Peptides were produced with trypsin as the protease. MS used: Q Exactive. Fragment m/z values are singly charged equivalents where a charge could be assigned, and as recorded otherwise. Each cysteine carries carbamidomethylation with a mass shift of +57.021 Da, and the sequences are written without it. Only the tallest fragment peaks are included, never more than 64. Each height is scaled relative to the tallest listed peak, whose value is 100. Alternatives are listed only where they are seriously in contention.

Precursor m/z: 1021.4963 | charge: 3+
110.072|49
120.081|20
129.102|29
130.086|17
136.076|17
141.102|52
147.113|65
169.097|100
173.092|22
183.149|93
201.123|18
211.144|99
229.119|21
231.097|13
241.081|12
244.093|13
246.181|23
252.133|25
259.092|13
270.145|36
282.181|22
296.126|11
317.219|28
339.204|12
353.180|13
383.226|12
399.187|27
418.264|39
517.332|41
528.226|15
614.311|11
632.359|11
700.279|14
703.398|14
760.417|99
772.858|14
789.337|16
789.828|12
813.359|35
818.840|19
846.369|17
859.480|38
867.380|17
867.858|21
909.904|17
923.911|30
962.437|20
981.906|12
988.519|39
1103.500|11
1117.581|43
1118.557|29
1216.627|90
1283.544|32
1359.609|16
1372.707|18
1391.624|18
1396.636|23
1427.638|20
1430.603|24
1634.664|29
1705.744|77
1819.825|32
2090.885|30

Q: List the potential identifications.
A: IPATEEGDIFGHEFM[Oxidation]GVVEEVGADVTAVK, 0.99

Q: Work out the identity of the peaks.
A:
169.097,internal-PA
760.417,y8
211.144,b2
183.149,a2
1216.627,y12
147.113,y1
141.102,internal-PA-CO
110.072,immonium H
1117.581,y11
517.332,y5
418.264,y4
988.519,y10
859.480,y9
270.145,internal-PAT
813.359,b8
923.911,b17^2+
129.102,y1-H2O
317.219,y3
399.187,internal-PATE
252.133,internal-PAT-H2O
1396.636,b13
246.181,y2
173.092,internal-AT
282.181,b3
229.119,internal-DI
120.081,immonium F
1372.707,y14
201.123,y4-NH3^2+
130.086,y1-NH3
528.226,internal-PATEE
703.398,y7
259.092,internal-EE
244.093,internal-GAD
231.097,internal-TE
383.226,b4
241.081,internal-EE-H2O
632.359,y6

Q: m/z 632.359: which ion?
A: The peak at m/z 632.359 comes from y6, that is, the last 6 residues (DVTAVK), charge 1+.

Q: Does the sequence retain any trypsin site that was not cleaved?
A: Missed sites: 0.

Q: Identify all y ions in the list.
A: y1, y2, y3, y4, y5, y6, y7, y8, y9, y10, y11, y12 and y14.

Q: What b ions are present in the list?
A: b2, b3, b4, b8, b13 and b17.